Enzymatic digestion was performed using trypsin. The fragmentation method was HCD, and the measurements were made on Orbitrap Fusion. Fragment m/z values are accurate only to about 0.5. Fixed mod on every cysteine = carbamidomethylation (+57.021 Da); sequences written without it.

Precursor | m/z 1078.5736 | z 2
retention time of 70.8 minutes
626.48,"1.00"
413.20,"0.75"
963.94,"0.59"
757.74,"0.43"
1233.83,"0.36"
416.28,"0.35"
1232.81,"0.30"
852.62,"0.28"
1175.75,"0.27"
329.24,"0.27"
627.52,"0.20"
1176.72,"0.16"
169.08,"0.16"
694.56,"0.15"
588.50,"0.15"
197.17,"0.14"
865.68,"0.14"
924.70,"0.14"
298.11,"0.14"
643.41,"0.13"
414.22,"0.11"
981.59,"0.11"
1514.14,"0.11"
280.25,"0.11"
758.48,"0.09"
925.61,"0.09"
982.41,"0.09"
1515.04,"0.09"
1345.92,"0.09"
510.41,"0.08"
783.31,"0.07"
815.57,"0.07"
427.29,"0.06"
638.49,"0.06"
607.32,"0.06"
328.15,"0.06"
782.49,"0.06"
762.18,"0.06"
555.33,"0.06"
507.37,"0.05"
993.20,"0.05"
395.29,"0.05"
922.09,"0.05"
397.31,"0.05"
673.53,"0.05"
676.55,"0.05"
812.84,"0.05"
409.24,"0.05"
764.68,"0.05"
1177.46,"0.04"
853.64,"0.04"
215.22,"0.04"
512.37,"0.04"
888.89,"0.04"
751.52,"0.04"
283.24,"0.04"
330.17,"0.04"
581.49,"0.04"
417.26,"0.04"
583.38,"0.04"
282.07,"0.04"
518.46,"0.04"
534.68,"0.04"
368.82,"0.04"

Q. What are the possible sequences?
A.
  TEPVTDPALGPPGAAGVPLSPGR (confidence 99%)

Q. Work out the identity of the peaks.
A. 215.22 is y2-NH3+ | 328.15 is b3+ | 329.24 is y3+ | 409.24 is b4-H2O+ | 416.28 is y4+ | 417.26 is y4+ 13C | 427.29 is b4+ | 510.41 is b5-H2O+ | 512.37 is y5-NH3+ | 588.50 is y13++ | 626.48 is y6+ | 627.52 is y6+ 13C | 643.41 is b6+ | 673.53 is y15++ | 757.74 is y17++ | 764.68 is y8-H2O+ | 782.49 is y8+ | 865.68 is y19++ | 924.70 is y10+ or b9+ | 963.94 is y21++ | 981.59 is b10+ or y11+ | 1175.75 is y13+ or b12+ | 1232.81 is y14+ or b13+ | 1345.92 is y15+ | 1514.14 is y17+ | 1515.04 is y17+ 13C

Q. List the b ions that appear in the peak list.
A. b3, b4 and b6.

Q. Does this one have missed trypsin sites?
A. No site was missed.

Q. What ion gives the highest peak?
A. The peak at m/z 626.48 comes from y6+, that is, the last 6 residues (PLSPGR), charge 1+.